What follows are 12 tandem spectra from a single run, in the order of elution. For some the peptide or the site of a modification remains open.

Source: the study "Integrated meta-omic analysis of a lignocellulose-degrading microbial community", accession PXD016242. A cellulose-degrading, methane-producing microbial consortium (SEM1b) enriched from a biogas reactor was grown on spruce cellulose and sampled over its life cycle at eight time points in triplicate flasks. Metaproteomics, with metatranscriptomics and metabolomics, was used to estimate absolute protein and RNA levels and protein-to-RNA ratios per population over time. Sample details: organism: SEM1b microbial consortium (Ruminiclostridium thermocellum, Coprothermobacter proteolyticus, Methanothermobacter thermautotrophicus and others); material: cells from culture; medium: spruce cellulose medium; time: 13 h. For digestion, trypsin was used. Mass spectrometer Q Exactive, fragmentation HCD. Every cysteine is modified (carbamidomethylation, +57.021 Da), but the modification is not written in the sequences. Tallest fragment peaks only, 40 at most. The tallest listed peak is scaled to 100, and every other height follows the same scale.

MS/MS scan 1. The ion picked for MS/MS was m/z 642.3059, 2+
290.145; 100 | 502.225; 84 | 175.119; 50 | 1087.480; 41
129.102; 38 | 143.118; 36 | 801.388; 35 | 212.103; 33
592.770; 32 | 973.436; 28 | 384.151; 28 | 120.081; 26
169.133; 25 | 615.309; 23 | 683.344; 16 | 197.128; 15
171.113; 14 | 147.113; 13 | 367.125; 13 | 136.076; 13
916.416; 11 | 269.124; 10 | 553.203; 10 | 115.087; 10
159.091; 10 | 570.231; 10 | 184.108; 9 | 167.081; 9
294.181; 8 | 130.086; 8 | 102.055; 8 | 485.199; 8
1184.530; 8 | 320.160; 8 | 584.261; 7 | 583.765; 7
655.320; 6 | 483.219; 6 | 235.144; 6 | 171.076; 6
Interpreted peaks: 159.091: immonium W; 169.133: a2; 175.119: y1; 184.108: int. PN-28; 197.128: b2; 212.103: int. PN; 269.124: int. PNG; 290.145: y2; 384.151: int. PNGD; 483.219: b5; 485.199: y4-17; 502.225: y4; 570.231: int. PNGDW; 583.765: y10-18^2; 584.261: y10-17^2; 592.770: y10^2; 615.309: y5; 801.388: y6; 916.416: y7; 973.436: y8; 1087.480: y9; 1184.530: y10
Rank 1: VPNGDWIPDDR, 99%
Modifications: none
Monoisotopic mass: 1282.5942 Da
Organism: Acetivibrio thermocellus

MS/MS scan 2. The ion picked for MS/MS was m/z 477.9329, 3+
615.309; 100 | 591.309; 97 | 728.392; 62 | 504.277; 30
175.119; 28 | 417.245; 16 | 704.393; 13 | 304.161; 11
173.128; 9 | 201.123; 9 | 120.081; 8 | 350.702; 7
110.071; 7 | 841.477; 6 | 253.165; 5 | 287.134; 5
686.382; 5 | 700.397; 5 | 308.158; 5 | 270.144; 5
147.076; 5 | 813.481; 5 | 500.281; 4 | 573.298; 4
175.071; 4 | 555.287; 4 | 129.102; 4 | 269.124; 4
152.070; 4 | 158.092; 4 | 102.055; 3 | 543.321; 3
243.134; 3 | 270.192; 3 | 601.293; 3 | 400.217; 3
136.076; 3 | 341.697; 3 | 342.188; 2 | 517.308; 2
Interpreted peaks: 102.055: immonium E; 147.076: int. SS-28; 158.092: y1-17; 173.128: int. LS-28; 175.071: int. SS; 175.119: y1; 201.123: int. LS; 243.134: int. LE; 253.165: b2-17; 270.192: b2; 287.134: y2-17; 304.161: y2; 308.158: b5^2; 400.217: y3-17; 417.245: y3; 500.281: b4; 504.277: y4; 573.298: y5-18; 591.309: y5; 615.309: b5; 686.382: y6-18; 700.397: a6; 704.393: y6; 728.392: b6; 813.481: a7; 841.477: b7
Rank 1: LRTEDLLSSLER, 99%
Modifications: none
Monoisotopic mass: 1430.7729 Da
Organism: Acetivibrio thermocellus

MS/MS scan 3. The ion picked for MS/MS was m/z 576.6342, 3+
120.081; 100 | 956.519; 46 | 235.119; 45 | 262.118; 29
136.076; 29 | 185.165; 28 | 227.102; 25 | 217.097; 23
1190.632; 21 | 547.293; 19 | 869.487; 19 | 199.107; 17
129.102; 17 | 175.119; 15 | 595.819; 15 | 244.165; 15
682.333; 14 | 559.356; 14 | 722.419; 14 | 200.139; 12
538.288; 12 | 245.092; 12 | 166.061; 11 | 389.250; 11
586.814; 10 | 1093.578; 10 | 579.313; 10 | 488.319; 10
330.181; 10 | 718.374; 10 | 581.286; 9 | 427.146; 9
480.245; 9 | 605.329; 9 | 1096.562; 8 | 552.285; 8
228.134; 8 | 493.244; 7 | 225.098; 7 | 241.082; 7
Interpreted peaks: 120.081: immonium F; 136.076: immonium Y; 175.119: y1; 200.139: int. NL-28; 225.098: int. HS; 228.134: int. NL; 235.119: int. PH; 245.092: b2-17; 262.118: b2; 389.250: y3; 488.319: y4; 538.288: y9-18^2; 547.293: y9^2; 559.356: y5; 586.814: y10-18^2; 595.819: y10^2; 722.419: y6; 869.487: y7; 956.519: y8; 1093.578: y9; 1190.632: y10
Rank 1: FNLYPHSFYAVTLR, 99%
Modifications: none
Monoisotopic mass: 1726.8831 Da
Organism: Acetivibrio thermocellus

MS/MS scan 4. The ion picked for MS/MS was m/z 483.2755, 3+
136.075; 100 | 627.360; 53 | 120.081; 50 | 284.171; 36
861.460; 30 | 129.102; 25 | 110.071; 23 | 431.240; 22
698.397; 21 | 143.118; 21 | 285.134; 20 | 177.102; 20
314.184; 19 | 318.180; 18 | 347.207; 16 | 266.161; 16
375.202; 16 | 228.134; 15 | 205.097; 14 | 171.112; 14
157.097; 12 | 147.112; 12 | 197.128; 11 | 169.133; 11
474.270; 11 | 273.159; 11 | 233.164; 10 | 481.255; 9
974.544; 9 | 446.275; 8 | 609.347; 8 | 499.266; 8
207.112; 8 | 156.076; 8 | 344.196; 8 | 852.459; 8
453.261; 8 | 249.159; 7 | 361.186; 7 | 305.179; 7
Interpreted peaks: 110.071: immonium H; 120.081: immonium F; 129.102: a2; 136.075: immonium Y; 143.118: int. GI-28; 147.112: y1; 157.097: b2; 169.133: int. PV-28; 171.112: int. GI; 177.102: int. GF-28; 197.128: int. PV; 205.097: int. GF; 228.134: int. GIG; 266.161: y2-18; 284.171: y2; 285.134: int. FH; 314.184: y5^2; 318.180: int. IGF; 344.196: int. PVF; 375.202: int. GIGF; 431.240: y3; 446.275: a5; 474.270: b5; 481.255: int. PVFH; 627.360: y5; 698.397: y6; 861.460: y7; 974.544: y8
Rank 1: VGIGFIYAPVFHK, 99%
Modifications: none
Monoisotopic mass: 1446.8024 Da
Organism: Acetivibrio thermocellus

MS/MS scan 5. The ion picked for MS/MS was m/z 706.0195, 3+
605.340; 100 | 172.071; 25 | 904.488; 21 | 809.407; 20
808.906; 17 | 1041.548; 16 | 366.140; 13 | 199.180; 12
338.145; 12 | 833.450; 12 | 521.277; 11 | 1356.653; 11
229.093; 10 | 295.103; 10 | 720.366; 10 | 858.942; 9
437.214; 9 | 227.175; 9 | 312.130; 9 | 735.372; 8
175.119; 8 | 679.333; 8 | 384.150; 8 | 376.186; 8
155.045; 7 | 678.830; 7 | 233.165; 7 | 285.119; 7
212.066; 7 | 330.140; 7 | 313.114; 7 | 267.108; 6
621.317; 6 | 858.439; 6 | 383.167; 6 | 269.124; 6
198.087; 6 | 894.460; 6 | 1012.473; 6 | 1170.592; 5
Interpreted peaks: 155.045: b2-17; 172.071: b2; 175.119: y1; 212.066: b3-17; 229.093: b3; 267.108: int. EH; 312.130: b4-18; 313.114: b4-17; 330.140: b4; 338.145: int. AEH; 376.186: int. FID; 383.167: b5-18; 384.150: b5-17; 437.214: int. HALD; 521.277: y9^2; 605.340: y5; 621.317: y11^2; 678.830: y12^2; 679.333: y12^2 isotope; 720.366: y6; 735.372: y13^2; 808.906: y14^2; 809.407: y14^2 isotope; 833.450: y7; 858.439: y15^2; 858.942: y15^2 isotope; 904.488: y8; 1041.548: y9; 1170.592: y10; 1356.653: y12
Rank 1: NGGTAVFIDAEHALDPVYAR, 99%
Modifications: none
Monoisotopic mass: 2115.0385 Da
Organism: Coprothermobacter proteolyticus

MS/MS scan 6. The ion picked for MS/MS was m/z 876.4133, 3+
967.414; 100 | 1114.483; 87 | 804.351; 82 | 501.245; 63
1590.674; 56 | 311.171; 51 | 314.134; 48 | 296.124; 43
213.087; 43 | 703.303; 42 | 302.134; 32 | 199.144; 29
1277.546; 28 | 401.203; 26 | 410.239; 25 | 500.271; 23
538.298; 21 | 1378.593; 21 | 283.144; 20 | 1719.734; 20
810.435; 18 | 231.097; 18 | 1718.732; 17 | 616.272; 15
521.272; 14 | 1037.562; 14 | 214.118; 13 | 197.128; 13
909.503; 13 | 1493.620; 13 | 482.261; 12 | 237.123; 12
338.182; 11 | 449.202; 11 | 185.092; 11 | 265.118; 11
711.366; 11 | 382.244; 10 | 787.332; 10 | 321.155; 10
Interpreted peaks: 185.092: int. PD-28; 197.128: int. PV; 199.144: b2; 213.087: int. PD; 214.118: int. VN; 231.097: int. TE; 237.123: int. TY-28; 265.118: int. TY; 296.124: int. PDT-18; 302.134: int. TEA; 311.171: int. PVN; 314.134: int. PDT; 321.155: y2-17; 338.182: y2; 401.203: int. VTEA; 410.239: int. PVNV; 482.261: b5-18; 500.271: b5; 501.245: y3; 538.298: int. PVNVGA; 616.272: y4; 703.303: y5; 787.332: y6-17; 804.351: y6; 810.435: b8; 909.503: b9; 967.414: y7; 1037.562: b11; 1114.483: y8; 1277.546: y9; 1378.593: y10; 1493.620: y11; 1590.674: y12; 1718.732: y14; 1719.734: y14 isotope
Rank 1: VVTEAPVNVGAPDTYFYTSDYYR, 99%
Modifications: none
Monoisotopic mass: 2626.2227 Da
Organism: Coprothermobacter proteolyticus

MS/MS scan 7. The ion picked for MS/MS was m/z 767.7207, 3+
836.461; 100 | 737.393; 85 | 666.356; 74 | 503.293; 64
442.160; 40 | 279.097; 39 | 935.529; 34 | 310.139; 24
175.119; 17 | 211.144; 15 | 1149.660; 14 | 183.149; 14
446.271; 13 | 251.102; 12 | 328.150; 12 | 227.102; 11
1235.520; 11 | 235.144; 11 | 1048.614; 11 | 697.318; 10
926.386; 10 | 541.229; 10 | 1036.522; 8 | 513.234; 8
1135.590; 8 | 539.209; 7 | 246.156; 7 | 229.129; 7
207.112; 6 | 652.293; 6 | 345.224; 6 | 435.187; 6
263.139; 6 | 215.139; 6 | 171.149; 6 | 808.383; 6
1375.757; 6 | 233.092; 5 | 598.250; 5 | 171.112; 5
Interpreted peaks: 171.112: int. VA; 175.119: y1; 215.139: int. TL; 227.102: int. PE; 229.129: y2-17; 235.144: int. YV-28; 246.156: y2; 251.102: a2; 263.139: int. YV; 279.097: b2; 310.139: int. PET-18; 328.150: int. PET; 345.224: y3; 435.187: int. DYVG; 442.160: b3; 446.271: y4; 503.293: y5; 513.234: a4; 541.229: b4; 598.250: b5; 666.356: y6; 697.318: b6; 737.393: y7; 836.461: y8; 926.386: b8; 935.529: y9; 1048.614: y10; 1149.660: y11; 1235.520: b11-18; 1375.757: y13
Rank 1: YDYVGVDNPETLVVAYGTVAR, 99%
Modifications: none
Monoisotopic mass: 2300.1325 Da
Organism: Coprothermobacter proteolyticus

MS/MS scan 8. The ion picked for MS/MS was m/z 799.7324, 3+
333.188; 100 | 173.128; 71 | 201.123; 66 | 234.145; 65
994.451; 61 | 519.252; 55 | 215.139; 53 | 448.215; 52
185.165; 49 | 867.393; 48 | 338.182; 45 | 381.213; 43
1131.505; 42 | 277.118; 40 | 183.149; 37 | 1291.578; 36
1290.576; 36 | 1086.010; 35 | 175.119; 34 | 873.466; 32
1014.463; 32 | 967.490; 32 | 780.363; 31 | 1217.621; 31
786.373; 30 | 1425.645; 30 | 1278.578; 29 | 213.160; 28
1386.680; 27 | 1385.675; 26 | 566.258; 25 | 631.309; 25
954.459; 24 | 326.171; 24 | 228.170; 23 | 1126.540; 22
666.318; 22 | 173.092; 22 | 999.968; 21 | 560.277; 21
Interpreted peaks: 175.119: y1; 215.139: a2; 326.171: b3-18; 560.277: b5-18; 1217.621: y10
Rank 1: ELTAYDLNFISIDKLEEPMR, 60%

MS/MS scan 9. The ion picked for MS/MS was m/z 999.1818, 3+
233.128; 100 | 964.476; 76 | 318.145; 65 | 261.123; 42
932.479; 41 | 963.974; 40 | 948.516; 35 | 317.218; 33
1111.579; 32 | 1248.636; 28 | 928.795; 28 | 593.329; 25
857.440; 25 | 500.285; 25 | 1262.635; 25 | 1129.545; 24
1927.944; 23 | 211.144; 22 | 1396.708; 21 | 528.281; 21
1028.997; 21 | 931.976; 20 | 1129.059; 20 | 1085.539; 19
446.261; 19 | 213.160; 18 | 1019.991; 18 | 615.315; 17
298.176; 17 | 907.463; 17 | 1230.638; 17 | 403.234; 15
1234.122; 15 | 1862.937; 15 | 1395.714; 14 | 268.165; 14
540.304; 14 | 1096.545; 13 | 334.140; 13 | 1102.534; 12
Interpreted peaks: 213.160: b2; 268.165: int. GPL; 298.176: int. PLS; 317.218: y3; 318.145: int. PYG; 334.140: int. FEG; 446.261: y4; 528.281: int. PYGPL; 540.304: int. PLSLE; 593.329: y5; 615.315: int. PYGPLS; 931.976: y17-64^2; 932.479: y17-64^2 isotope; 948.516: y9; 963.974: y17^2; 964.476: y17^2 isotope; 1019.991: y18-17^2; 1111.579: y10; 1248.636: y11; 1395.714: y12; 1396.708: y12 isotope; 1862.937: y17-64
Rank 1: IVPYGPLSLEPSTM[Oxidation]VFHYGQAVFEGLK, 90%
Modifications: oxidation on M14
Monoisotopic mass: 2994.5201 Da
Organism: Acetivibrio thermocellus

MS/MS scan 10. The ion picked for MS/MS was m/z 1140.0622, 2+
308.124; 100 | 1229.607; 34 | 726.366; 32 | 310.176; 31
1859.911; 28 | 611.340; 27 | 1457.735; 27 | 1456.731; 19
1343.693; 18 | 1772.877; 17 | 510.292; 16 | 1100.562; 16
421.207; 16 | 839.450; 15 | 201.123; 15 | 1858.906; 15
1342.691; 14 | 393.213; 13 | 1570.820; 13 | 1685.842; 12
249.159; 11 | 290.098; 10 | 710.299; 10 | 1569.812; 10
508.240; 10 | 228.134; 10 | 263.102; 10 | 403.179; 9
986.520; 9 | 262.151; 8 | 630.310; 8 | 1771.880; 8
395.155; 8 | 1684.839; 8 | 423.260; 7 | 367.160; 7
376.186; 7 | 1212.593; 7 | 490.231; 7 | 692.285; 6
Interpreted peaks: 201.123: int. IS; 228.134: int. LN; 290.098: int. SSD; 308.124: b3; 310.176: y2; 376.186: int. FID; 393.213: a4; 403.179: int. ISSD; 421.207: b4; 423.260: y3; 490.231: b5-18; 508.240: b5; 510.292: y4; 611.340: y5; 692.285: b7-18; 710.299: b7; 726.366: y6; 839.450: y7; 986.520: y8; 1100.562: y9; 1229.607: y10; 1342.691: y11; 1343.693: y11 isotope; 1456.731: y12; 1457.735: y12 isotope; 1569.812: y13; 1570.820: y13 isotope; 1684.839: y14; 1685.842: y14 isotope; 1771.880: y15; 1858.906: y16; 1859.911: y16 isotope
Rank 1: SGYISSDLNIENFIDTSIYK, 99%
Modifications: none
Monoisotopic mass: 2278.1005 Da
Organism: Acetivibrio thermocellus

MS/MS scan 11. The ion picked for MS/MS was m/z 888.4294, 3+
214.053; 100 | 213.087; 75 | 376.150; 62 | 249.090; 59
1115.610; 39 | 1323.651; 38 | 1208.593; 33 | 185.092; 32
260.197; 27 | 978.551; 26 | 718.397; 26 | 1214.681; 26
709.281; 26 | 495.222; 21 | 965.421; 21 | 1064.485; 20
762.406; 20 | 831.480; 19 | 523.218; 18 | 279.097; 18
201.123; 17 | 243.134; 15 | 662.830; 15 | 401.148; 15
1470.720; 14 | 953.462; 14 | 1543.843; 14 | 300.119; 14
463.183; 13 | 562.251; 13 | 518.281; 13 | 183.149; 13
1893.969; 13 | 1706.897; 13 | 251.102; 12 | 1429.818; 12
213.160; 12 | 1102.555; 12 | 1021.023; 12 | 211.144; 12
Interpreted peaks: 185.092: b2-64; 249.090: b2; 260.197: y2; 376.150: int. PDY; 518.281: y4; 523.218: int. PDYF; 709.281: int. PDYFAD; 718.397: y6; 831.480: y7; 978.551: y8; 1064.485: b18-18^2; 1115.610: y9; 1214.681: y10; 1543.843: y13; 1706.897: y14
Rank 1: TM[Oxidation]PDYFADYDTIVHFISLEELK, 90%
Modifications: oxidation on M2
Monoisotopic mass: 2662.2513 Da
Organism: Acetivibrio thermocellus

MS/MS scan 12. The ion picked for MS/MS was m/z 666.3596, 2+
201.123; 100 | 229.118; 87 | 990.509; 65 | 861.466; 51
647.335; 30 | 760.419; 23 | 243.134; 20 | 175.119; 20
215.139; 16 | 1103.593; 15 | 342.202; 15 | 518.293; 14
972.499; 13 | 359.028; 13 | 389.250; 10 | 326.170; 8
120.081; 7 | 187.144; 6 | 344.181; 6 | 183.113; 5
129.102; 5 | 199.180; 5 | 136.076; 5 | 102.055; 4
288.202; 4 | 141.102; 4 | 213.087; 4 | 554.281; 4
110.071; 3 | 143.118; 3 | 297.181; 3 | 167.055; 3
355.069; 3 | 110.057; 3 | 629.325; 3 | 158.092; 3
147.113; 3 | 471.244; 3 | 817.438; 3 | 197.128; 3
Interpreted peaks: 102.055: immonium E; 158.092: y1-17; 175.119: y1; 187.144: int. TI-28; 197.128: int. TI-18; 201.123: a2; 215.139: int. TI; 229.118: b2; 243.134: int. IE; 288.202: y2; 326.170: int. IET-18; 342.202: b3; 344.181: int. IET; 389.250: y3; 471.244: b4; 518.293: y4; 554.281: b5-18; 629.325: y5-18; 647.335: y5; 760.419: y6; 861.466: y7; 972.499: y8-18; 990.509: y8; 1103.593: y9
Rank 1: DLIETIEETLR, 99%
Modifications: none
Monoisotopic mass: 1330.6980 Da
Organism: Thermoclostridium stercorarium